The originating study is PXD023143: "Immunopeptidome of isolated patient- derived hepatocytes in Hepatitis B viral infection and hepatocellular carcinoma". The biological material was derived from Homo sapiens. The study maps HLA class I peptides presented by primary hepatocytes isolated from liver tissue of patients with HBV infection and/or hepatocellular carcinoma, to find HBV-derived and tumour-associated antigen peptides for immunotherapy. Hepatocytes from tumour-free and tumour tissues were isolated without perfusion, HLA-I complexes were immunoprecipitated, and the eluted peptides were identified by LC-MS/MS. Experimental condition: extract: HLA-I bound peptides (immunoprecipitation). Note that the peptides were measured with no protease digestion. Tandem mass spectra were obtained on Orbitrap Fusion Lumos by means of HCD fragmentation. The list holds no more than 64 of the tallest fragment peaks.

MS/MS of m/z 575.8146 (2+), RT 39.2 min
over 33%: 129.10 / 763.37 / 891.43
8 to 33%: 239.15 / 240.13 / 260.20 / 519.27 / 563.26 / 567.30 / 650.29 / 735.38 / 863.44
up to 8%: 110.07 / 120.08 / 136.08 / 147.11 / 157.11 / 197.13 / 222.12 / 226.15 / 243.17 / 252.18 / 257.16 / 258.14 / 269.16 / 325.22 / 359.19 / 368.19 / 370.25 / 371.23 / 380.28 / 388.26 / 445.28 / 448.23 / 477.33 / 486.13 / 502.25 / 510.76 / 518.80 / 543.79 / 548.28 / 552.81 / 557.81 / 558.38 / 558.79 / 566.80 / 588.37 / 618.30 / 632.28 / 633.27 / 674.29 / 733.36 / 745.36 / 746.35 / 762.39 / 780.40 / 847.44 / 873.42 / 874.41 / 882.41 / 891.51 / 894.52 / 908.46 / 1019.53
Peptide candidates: {"RQYDSIQKL": "almost certain"}
Mods: none
Theoretical neutral mass: 1149.6142 Da
Backbone bonds with an ion: 6 of 8
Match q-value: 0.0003
From protein: Cystic fibrosis transmembrane conductance regulator (CFTR, P13569)
Protein positions: 1422-1430
Species: Homo sapiens
Measured neutral mass: 1149.615 Da
Ion assignments: 891.43 (b7); 763.37 (b6); 650.29 (b5); 260.20 (y2); 735.38 (a6); 563.26 (b4); 567.30 (parent-NH3^2); 863.44 (a7); 371.23 (y3-NH3); 566.80 (parent-H2O^2); 370.25 (y3-H2O); 632.28 (b5-H2O); 588.37 (y5); 257.16 (int. QK); 243.17 (y2-NH3); 388.26 (y3); 1019.53 (b8); 874.41 (b7-NH3); 136.08 (immonium Y); 745.36 (b6-H2O); 873.42 (b7-H2O); 746.35 (b6-NH3); 448.23 (b3)